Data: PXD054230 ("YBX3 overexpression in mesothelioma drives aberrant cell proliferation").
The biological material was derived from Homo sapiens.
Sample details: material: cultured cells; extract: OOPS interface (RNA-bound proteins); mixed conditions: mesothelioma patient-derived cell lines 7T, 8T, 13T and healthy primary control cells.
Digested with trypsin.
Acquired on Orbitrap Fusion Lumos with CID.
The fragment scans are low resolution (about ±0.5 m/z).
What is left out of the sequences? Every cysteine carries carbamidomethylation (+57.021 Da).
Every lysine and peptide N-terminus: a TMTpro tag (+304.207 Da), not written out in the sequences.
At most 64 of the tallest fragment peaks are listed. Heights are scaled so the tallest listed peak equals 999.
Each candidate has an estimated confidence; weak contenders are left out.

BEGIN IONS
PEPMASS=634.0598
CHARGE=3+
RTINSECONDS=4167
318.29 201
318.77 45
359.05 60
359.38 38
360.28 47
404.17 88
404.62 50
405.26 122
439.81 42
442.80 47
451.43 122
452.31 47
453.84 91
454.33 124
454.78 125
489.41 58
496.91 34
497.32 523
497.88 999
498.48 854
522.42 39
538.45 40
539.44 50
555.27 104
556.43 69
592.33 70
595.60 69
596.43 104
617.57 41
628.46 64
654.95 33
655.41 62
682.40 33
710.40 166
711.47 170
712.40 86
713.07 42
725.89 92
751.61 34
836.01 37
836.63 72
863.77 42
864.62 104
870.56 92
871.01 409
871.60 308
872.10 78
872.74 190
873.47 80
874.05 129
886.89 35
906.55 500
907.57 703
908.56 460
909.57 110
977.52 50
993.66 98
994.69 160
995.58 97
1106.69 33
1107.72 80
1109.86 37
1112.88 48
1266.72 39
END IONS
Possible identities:
- AVKAGDIDAK - 0.50
Ion assignments:
y(1) 451.43
y(1) iso1 452.31
b(3)(2+) 454.78
y(7)(2+) 497.32
y(2) 522.42
b(9)(2+) 725.89
b(3) 907.57
b(3) iso1 908.56
y(7) 993.66